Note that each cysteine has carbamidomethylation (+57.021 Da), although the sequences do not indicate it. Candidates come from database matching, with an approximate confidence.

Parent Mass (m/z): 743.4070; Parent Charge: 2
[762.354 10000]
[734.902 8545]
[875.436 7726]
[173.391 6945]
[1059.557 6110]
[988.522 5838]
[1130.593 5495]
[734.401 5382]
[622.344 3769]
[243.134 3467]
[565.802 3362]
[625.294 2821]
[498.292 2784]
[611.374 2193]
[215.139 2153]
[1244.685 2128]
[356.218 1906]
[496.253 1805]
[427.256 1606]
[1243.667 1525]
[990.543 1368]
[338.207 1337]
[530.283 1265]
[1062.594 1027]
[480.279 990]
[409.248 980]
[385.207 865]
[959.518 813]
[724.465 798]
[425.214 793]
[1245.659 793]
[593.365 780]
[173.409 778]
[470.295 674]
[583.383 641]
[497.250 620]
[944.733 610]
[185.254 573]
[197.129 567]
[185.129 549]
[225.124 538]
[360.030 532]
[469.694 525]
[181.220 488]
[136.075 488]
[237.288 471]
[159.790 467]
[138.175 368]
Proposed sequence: ELLAALLHEAYSR - 0.99
Mods: none; Molecular formula: C67H108N18O20; Theoretical neutral mass: 1484.7987 Da; Precursor error: +0.5 ppm; Bonds covered: 9 of 12; From protein: N-acetyltransferase domain-containing protein (FEAC_24580, A0A0D8FUA4); Position in protein: 88-100; Species: Ferrimicrobium acidiphilum; Precursor neutral mass: 1484.799 Da
Labelled peaks:
  136.08 Y immonium
  185.13 int. LA
  215.14 a2
  225.12 b2-H2O
  243.13 b2
  338.21 b3-H2O
  356.22 b3
  409.25 b4-H2O
  425.21 y3
  427.26 b4
  470.30 a5
  480.28 b5-H2O
  496.25 y4
  498.29 b5
  530.28 y9++
  565.80 y10++
  583.38 a6
  593.37 b6-H2O
  611.37 b6
  622.34 y11++
  625.29 y5
  724.47 b7
  734.40 p-H2O++
  734.90 p-H2O++ 13C
  762.35 y6
  875.44 y7
  988.52 y8
  1059.56 y9
  1130.59 y10

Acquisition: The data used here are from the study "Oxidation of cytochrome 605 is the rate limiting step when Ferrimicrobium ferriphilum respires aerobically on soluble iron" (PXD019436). Species: Ferrimicrobium acidiphilum DSM 19497. Experimental condition: run type: fraction series; strain: DSM 19497; material: cells; fraction: basic reverse phase fraction 02. Enzyme: trypsin. The instrument in this experiment was Orbitrap Fusion; ions were fragmented by HCD.